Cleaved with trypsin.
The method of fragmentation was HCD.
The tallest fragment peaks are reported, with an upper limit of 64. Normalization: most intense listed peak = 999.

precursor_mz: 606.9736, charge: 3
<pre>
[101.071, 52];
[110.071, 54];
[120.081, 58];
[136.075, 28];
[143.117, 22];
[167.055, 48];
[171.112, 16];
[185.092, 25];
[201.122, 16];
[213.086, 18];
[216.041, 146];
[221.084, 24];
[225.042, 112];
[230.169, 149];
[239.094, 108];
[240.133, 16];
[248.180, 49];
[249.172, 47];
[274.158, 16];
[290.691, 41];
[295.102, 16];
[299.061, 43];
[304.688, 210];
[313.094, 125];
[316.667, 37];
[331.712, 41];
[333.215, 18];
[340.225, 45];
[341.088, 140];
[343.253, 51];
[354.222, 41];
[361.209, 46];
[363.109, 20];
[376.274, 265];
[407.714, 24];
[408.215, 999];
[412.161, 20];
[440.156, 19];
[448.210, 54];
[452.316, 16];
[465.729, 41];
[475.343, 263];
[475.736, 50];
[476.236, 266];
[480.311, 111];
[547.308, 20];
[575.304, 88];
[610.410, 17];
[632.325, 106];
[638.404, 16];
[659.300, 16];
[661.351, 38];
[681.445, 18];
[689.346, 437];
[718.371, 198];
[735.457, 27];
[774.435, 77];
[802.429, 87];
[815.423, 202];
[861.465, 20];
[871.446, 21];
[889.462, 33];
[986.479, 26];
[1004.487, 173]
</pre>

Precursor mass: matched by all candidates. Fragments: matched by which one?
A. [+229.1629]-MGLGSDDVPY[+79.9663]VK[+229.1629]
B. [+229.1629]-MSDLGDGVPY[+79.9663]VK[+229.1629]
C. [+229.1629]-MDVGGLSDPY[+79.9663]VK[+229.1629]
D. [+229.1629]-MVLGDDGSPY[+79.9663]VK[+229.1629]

C, i.e. [+229.1629]-MDVGGLSDPY[+79.9663]VK[+229.1629].

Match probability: 0.99
Peak identities: 136.075 Imm-Y, 143.117 int. GL-CO, 171.112 int. GL, 185.092 int. DP-CO, 201.122 int. LS, 213.086 int. DP, 216.041 Imm-Y(ph), 230.169 whole tag, 313.094 int. PY[+79.9663]-CO, 333.215 a1, 341.088 int. PY[+79.9663], 361.209 b1, 376.274 y1, 408.215 y4++, 440.156 int. PY[+79.9663]V, 465.729 y5++, 475.343 y2, 476.236 b2, 547.308 a3, 575.304 b3, 632.325 b4, 661.351 a5, 689.346 b5, 718.371 y3, 774.435 a6, 802.429 b6, 815.423 y4, 861.465 a7, 871.446 b7-H2O, 889.462 b7, 986.479 b8-H2O, 1004.487 b8